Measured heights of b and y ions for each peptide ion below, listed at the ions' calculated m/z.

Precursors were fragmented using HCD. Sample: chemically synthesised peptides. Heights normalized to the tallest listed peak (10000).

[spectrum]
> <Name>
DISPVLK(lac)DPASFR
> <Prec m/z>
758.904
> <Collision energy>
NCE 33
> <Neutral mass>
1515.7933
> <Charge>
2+
MZ                    Relative intensity    label
=================================================================
175.12                963                   y1
229.12                1565                  b2
316.15                792                   b3
322.19                276                   y2
409.22                256                   y3
413.20                391                   b4
480.26                148                   y4
503.27                505                   y8++
512.27                386                   b5
552.81                119                   y9++
577.31                10000                 y5
601.33                1985                  y10++
625.36                867                   b6
644.85                274                   y11++
692.34                2942                  y6
825.47                91                    b7
892.45                4021                  y7
1005.54               5342                  y8
1104.60               1334                  y9
1201.66               3567                  y10
1288.69               1076                  y11

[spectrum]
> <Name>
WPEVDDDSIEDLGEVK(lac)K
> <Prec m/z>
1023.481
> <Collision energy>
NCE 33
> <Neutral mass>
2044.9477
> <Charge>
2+
MZ                    Relative intensity    label
=================================================================
147.11                1523                  y1
284.14                2632                  b2
347.23                10000                 y2
413.18                4800                  b3
446.30                4001                  y3
632.36                5376                  y5
745.45                9775                  y6
860.47                2433                  y7
930.44                2842                  y16++
989.51                3865                  y8
1102.60               2834                  y9
1189.63               4885                  y10
1301.52               3643                  b11
1304.66               4004                  y11
1534.71               4934                  y13
1633.78               3079                  y14

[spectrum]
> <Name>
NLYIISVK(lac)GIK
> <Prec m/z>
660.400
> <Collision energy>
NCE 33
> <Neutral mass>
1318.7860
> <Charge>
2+
MZ                    Relative intensity    label
=================================================================
147.11                1251                  y1
228.13                6294                  b2
260.20                233                   y2
317.22                2267                  y3
391.20                9102                  b3
504.28                890                   b4
517.33                3794                  y4
616.40                1385                  y5
703.43                6611                  y6
816.52                10000                 y7
929.60                7451                  y8
1092.67               8408                  y9

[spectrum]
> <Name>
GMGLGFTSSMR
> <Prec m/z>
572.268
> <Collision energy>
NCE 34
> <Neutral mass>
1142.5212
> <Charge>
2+
MZ                    Relative intensity    label
=================================================================
175.12                2847                  y1
189.07                2046                  b2
246.09                3252                  b3
393.18                291                   y7++
393.19                291                   y3
449.73                105                   y8++
480.22                1169                  y4
563.26                532                   b6
581.27                3210                  y5
728.34                1896                  y6
785.36                10000                 y7
898.45                453                   y8
955.47                3777                  y9

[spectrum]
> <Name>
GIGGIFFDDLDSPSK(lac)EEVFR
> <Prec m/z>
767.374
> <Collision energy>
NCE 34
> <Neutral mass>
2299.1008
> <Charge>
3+
MZ                    Relative intensity    label
=================================================================
171.11                2737                  b2
175.12                10000                 y1
228.13                8472                  b3
285.16                3594                  b4
322.19                2910                  y2
421.26                1942                  y3
532.27                3066                  y8++
550.30                4646                  y4
679.34                4526                  y5
879.46                2310                  y6
966.49                3674                  y7
1063.54               5044                  y8

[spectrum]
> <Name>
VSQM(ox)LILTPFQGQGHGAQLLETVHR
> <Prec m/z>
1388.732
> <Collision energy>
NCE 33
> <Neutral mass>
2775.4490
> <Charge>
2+
MZ                    Relative intensity    label
=================================================================
175.12                5669                  y1
312.18                3330                  y2
462.20                4661                  b4
512.29                4570                  y4
688.37                2798                  b6
754.42                3313                  y6
937.98                8711                  y17++
988.51                3071                  y18++
1317.70               4810                  y12
1874.96               10000                 y17

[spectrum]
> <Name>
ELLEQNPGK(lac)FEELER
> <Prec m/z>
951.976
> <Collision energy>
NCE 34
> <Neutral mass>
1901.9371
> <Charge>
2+
MZ                    Relative intensity    label
=================================================================
175.12                1624                  y1
243.13                2891                  b2
304.16                456                   y2
356.22                646                   b3
417.25                673                   y3
485.26                151                   b4
546.29                701                   y4
588.80                876                   y9++
675.33                598                   y5
727.36                237                   b6
822.40                2163                  y6
1022.52               679                   y7
1079.54               1227                  y8
1176.59               10000                 y9
1290.63               2595                  y10
1418.69               1249                  y11
1547.73               1089                  y12
1660.82               283                   y13

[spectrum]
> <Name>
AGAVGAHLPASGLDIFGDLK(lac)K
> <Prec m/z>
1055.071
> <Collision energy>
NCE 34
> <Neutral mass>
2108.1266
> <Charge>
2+
MZ                    Relative intensity    label
=================================================================
129.07                752                   b2
147.11                1614                  y1
200.10                892                   b3
299.17                355                   b4
347.23                4880                  y2
356.19                867                   b5
427.23                1423                  b6
460.31                1833                  y3
495.26                511                   b12++
564.29                9072                  b7
575.34                671                   y4
609.32                2018                  b14++
632.36                2747                  y5
677.37                8169                  b8
773.43                431                   y14++
774.43                469                   b9
779.43                2137                  y6
845.46                685                   b10
892.51                1991                  y7
932.49                558                   b11
989.52                704                   b12
1007.54               650                   y8
1102.60               470                   b13
1217.63               2195                  b14
1264.68               994                   y11
1330.71               1189                  b15
1432.77               10000                 y13
1477.78               415                   b16
1545.85               1497                  y14
1649.83               1146                  b18
1762.91               565                   b19

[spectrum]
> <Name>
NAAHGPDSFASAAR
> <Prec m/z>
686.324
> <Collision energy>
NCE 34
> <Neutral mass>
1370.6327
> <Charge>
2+
MZ                    Relative intensity    label
=================================================================
175.12                799                   y1
186.09                1278                  b2
246.16                120                   y2
257.12                698                   b3
317.19                141                   y3
394.18                1448                  b4
404.23                189                   y4
451.20                1121                  b5
461.22                59                    y9++
475.26                308                   y5
489.74                123                   y10++
558.27                4543                  y11++
563.75                80                    b12++
593.78                789                   y12++
599.27                215                   b13++
622.33                526                   y6
629.30                362                   y13++
663.28                253                   b7
709.36                2273                  y7
824.39                291                   y8
897.38                84                    b9
921.44                4390                  y9
968.42                81                    b10
978.46                10000                 y10
1115.52               2336                  y11
1186.56               512                   y12
1197.53               99                    b13